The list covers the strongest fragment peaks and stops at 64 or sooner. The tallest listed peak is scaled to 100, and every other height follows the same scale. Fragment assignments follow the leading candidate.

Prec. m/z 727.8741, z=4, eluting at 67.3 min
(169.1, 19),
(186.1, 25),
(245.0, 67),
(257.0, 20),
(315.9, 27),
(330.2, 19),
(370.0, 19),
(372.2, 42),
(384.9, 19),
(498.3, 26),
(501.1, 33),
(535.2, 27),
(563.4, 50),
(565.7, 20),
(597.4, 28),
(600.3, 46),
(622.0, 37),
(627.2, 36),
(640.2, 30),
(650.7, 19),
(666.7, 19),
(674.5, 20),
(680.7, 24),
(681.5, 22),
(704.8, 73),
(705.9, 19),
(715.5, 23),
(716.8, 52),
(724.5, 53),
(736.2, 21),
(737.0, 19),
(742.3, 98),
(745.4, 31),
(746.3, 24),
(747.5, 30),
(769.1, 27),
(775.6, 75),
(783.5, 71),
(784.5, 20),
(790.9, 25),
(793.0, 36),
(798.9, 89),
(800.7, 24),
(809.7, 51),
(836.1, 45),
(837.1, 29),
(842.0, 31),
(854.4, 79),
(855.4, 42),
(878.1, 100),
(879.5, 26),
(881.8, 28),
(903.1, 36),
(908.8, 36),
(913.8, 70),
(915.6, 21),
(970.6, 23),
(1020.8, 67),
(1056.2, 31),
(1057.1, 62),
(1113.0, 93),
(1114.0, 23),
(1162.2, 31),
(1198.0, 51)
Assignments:
ion	m/z
y5++	315.9
y14++	745.4
y15++ +Q	809.7
y16++ +H	878.1
y17++ +A	913.8
y19++ +TL	1020.8
y19+++	680.7
y20++ +A	1056.2
y21++ +L	1113.0
y22++ +V	1162.2
y23++ +A	1198.0
y23+++	798.9
y25+++ +NQ	879.5
y26+++ +S	908.8
b2 +AN	186.1
b2-NH3	169.1
b5-NH3	498.3
a3	245.0
y21+++ or y6-NH3	742.3
Sequences that fit:
* ANSNQAVLATLAHQGAGMDIVSEGELRR 99%
Mods: none
Calculated mass: 2907.4621 Da
Error: +1.8 ppm
Explained intensity: 39%
Bond coverage: 12 of 27
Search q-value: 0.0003
Protein: Diaminopimelate decarboxylase (lysA, A0A1S1NZ40)
Protein positions: 61-88
Residues the ladder does not order: A1-N2, N4-Q5, T10-L11, G15-E23, G24-R28

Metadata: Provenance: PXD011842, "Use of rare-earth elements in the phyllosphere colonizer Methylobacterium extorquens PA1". The biological material was derived from Methylorubrum extorquens PA1. The sample: strain: PA1; material: bacterial cells. The enzyme used for digestion was trypsin. Fragmentation was carried out by HCD, with Orbitrap Fusion as the instrument. Low-resolution MS/MS; allow 0.5 m/z on fragment masses.